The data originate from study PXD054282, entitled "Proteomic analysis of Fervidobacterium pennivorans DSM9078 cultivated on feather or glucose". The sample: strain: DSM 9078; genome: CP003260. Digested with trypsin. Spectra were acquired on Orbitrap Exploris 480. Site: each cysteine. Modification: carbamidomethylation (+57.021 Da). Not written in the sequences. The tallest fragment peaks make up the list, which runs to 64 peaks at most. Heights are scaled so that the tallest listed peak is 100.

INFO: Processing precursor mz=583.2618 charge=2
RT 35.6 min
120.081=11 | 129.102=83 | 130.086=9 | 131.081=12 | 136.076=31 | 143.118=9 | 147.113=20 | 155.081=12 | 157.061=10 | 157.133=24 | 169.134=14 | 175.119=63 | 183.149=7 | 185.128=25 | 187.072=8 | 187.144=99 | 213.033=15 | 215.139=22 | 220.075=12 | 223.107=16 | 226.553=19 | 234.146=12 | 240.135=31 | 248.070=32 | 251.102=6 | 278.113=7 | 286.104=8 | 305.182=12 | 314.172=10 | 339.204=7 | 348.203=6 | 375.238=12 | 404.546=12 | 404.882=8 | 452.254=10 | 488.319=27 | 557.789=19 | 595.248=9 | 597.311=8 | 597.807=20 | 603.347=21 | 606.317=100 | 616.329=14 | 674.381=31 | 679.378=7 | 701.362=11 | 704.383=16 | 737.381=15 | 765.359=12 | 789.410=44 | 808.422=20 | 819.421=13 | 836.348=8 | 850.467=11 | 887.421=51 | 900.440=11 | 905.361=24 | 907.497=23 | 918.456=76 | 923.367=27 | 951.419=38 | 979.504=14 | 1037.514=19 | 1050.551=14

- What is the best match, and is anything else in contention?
  1. SCEDADISLR [very strong, 99%]

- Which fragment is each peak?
  175.119 y1, 220.075 a2, 248.070 b2, 375.238 y3, 488.319 y4, 603.347 y5, 674.381 y6, 789.410 y7, 900.440 y8-18, 918.456 y8